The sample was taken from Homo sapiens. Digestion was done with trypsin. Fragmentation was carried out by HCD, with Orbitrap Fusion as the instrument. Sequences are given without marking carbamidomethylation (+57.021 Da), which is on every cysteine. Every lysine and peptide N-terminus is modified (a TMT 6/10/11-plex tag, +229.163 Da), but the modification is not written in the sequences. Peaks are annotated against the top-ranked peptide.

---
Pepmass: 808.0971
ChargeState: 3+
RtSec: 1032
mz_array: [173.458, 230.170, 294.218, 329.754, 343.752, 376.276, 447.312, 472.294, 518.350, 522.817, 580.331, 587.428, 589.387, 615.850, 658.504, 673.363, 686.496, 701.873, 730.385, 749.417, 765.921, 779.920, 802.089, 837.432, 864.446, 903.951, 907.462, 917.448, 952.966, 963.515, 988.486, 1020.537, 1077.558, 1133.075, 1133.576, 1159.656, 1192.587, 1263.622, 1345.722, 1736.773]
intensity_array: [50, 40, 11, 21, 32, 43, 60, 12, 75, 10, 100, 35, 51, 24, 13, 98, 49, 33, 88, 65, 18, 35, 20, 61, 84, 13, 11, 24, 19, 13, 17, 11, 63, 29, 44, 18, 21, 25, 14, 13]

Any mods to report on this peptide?
Yes, record deamidation on N8.

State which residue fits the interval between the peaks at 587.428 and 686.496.
The interval measures 99.068 and matches valine (V), residue mass 99.068.

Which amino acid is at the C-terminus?
Lysine [K].

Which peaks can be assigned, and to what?
376.276 y1 +K
447.312 y2 +A
518.350 y3 +A
589.387 y4 +A
749.417 y5 +C
864.446 y6 +D
963.515 y7 +V
1020.537 y8 +G
1077.558 y9 +G
1192.587 y10 +N(deam)
1263.622 y11 +A
1736.773 y15
587.428 b1 +K
294.218 b1 2+
686.496 b2 +V
343.752 b2 2+
472.294 b4 2+ +PC
522.817 b5 2+ +T
1159.656 b6 +D
580.331 b6 2+
615.850 b7 2+ +A
1345.722 b8 +N(deam)
673.363 b8 2+
701.873 b9 2+ +G
730.385 b10 2+ +G
779.920 b11 2+ +V
837.432 b12 2+ +D
917.448 b13 2+ +C
952.966 b14 2+ +A
988.486 b15 2+ +A
658.504 a2
802.089 p-H2O 3+
230.170 tag ion

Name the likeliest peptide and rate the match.
KVPCTDAN(deam)GGVDCAAAK [almost certain, 99%]

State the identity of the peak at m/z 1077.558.
The m/z 1077.558 peak is y9, meaning the last 9 residues (GGVDCAAAK), charge 1+.

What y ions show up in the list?
y1, y2, y3, y4, y5, y6, y7, y8, y9, y10, y11 and y15.

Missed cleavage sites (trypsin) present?
Missed sites: 1, after K1.

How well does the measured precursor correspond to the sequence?
Using the theoretical m/z of 808.0940, one obtains an error of +3.9 ppm.